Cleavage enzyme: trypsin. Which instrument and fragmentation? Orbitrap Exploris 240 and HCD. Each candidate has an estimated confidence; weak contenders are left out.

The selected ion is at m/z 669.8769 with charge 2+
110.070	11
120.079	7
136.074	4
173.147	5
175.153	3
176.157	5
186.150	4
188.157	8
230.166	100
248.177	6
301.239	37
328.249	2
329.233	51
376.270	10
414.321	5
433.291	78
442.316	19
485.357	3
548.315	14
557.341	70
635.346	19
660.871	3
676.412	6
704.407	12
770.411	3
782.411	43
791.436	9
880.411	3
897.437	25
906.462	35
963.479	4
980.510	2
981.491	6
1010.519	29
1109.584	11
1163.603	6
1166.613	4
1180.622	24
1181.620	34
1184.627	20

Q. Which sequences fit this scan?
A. [TMT6plex]-VIDFSDGK[TMT6plex] (prob. 99%)

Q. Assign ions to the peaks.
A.
m/z 120.079: Imm-F
m/z 230.166: intact tag
m/z 301.239: a1
m/z 329.233: b1
m/z 376.270: y1
m/z 414.321: a2
m/z 433.291: y2
m/z 442.316: b2
m/z 548.315: y3
m/z 557.341: b3
m/z 635.346: y4
m/z 660.871: parent-18(2+)
m/z 676.412: a4
m/z 704.407: b4
m/z 782.411: y5
m/z 791.436: b5
m/z 880.411: y6-17
m/z 897.437: y6
m/z 906.462: b6
m/z 963.479: b7
m/z 1010.519: y7

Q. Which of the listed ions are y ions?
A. y1, y2, y3, y4, y5, y6 and y7.

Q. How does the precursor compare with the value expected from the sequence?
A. By calculation the m/z is 669.8871, which means an error of -15.2 ppm.

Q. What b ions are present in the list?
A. b1, b2, b3, b4, b5, b6 and b7.

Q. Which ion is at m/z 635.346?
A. The peak at m/z 635.346 comes from y4, that is, the last 4 residues (SDGK), charge 1+.